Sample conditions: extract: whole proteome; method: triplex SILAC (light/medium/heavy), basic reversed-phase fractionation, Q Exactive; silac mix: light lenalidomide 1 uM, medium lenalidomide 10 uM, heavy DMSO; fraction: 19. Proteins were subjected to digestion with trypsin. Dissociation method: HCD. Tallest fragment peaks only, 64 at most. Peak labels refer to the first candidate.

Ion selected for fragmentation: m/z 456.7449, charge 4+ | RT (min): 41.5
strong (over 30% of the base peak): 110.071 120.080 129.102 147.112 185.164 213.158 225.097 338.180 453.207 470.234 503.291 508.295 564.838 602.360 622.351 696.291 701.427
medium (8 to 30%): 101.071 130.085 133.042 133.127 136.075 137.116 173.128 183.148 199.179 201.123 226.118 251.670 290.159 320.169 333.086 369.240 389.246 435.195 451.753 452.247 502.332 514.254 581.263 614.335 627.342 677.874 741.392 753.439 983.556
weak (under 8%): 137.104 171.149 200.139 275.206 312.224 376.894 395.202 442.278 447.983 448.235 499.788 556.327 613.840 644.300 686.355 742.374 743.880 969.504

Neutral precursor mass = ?
1822.950 Da, the result of (m/z minus 1.00728) times 4.

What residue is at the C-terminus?
That is lysine (K).

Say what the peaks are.
101.071 [immonium Q] | 110.071 [immonium H] | 129.102 [y1-H2O] | 130.085 [y1-NH3] | 147.112 [y1] | 173.128 [internal SL-CO] | 201.123 [internal SL] | 225.097 [b2] | 251.670 [y4++] | 275.206 [y2] | 320.169 [b3-H2O] | 338.180 [b3] | 376.894 [y9+++] | 389.246 [y3] | 435.195 [b4-H2O] | 451.753 [y7++] | 453.207 [b4] | 502.332 [y4] | 508.295 [y8++] | 556.327 [y9-NH3++] | 564.838 [y9++] | 581.263 [b5] | 613.840 [y10-NH3++] | 622.351 [y10++] | 696.291 [b6]

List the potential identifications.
{"HSLDQDLLREDLNKK": "very high"}

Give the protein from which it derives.
Serine/threonine-protein kinase TAO2 (TAOK2, Q9UL54), residues 655 to 669.

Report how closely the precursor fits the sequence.
m/z (calc) = 456.7457; error = -1.8 ppm.

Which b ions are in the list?
b2, b3, b4, b5 and b6.